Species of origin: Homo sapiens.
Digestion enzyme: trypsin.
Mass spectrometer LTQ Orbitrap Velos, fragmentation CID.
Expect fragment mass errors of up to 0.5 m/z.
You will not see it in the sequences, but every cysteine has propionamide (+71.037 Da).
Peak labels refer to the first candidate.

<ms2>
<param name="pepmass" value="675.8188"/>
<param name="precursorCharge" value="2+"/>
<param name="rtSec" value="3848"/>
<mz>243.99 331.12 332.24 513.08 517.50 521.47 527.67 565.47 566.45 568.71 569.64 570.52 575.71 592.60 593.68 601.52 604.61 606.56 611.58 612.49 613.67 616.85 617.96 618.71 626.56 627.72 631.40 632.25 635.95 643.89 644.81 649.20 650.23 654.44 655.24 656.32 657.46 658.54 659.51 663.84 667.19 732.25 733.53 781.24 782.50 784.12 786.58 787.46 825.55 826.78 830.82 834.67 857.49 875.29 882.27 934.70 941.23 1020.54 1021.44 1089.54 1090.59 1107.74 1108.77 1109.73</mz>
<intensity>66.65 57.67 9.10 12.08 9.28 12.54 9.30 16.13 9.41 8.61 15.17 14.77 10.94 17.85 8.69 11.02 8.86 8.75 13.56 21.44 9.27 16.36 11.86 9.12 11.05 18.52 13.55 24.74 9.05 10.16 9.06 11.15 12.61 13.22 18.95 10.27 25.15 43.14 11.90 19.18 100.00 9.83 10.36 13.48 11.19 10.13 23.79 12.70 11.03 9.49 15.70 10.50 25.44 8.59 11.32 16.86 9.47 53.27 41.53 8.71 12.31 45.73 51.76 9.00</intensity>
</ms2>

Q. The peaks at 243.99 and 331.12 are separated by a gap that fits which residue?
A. The spacing of 87.13 matches serine (S), whose residue mass is 87.03.

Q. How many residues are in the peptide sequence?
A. A total of 13 residues.

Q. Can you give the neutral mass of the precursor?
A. 1349.623 Da, from (m/z − 1.00728) × 2.

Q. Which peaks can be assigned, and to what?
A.
| m/z | ion |
|---|---|
| 243.99 | y2 |
| 331.12 | y3 |
| 565.47 | y5 |
| 657.46 | b7 |
| 786.58 | b8 |
| 857.49 | b9 |
| 1020.54 | b10 |
| 1107.74 | b11 |
| 1089.54 | b11-H2O |
| 667.19 | p-H2O++ |
| 787.46 | b8 isotope |
| 1021.44 | b10 isotope |

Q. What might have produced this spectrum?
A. LAGAWASEAYSPQ
Match probability: 98%

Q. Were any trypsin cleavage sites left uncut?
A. No missed sites.